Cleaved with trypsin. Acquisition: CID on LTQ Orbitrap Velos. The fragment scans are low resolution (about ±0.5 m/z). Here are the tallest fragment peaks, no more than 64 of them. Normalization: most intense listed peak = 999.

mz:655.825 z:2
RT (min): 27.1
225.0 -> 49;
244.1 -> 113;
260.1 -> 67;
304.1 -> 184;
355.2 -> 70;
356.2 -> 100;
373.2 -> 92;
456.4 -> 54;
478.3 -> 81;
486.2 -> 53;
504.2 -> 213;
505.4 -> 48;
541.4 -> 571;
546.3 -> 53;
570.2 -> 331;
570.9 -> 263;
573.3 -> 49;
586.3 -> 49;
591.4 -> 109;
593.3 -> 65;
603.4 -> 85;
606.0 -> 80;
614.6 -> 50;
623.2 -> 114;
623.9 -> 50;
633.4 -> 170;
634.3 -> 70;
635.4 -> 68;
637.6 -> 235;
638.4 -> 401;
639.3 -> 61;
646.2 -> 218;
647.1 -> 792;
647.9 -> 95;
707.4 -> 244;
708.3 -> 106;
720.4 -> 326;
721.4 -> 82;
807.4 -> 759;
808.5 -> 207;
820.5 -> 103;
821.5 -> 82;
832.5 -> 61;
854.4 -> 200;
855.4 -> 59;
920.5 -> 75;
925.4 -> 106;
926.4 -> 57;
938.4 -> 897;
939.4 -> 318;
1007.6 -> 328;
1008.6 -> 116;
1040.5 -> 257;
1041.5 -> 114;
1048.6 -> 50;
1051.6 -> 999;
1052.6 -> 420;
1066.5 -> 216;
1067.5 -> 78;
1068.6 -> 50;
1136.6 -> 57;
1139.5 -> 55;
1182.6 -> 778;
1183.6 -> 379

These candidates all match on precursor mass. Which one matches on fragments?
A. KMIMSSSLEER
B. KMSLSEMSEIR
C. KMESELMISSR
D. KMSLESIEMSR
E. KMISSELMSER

The answer is A. Matches (b and y ions) = 14 for A, 8 for B, 6 for C, 6 for D and 12 for E.

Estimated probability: 99%
Matched peaks: y9 at 1051.6, y8 at 938.4, parent-H2O++ at 647.1, y10 at 1182.6, y7 at 807.4, y9 M+1 at 1052.6, y10 M+1 at 1183.6, b9 at 1007.6, y6 at 720.4, y8 M+1 at 939.4, b4 at 504.2, y7 M+1 at 808.5, y2 at 304.1, y5 at 633.4, b9 M+1 at 1008.6, b5 at 591.4, b3-NH3 at 356.2, b3 at 373.2, y6 M+1 at 721.4, y8-H2O at 920.5, y5 M+1 at 634.3, b3-H2O at 355.2, b2 at 260.1, b10 at 1136.6, y4 at 546.3, b4-H2O at 486.2, b5-H2O at 573.3, b4 M+1 at 505.4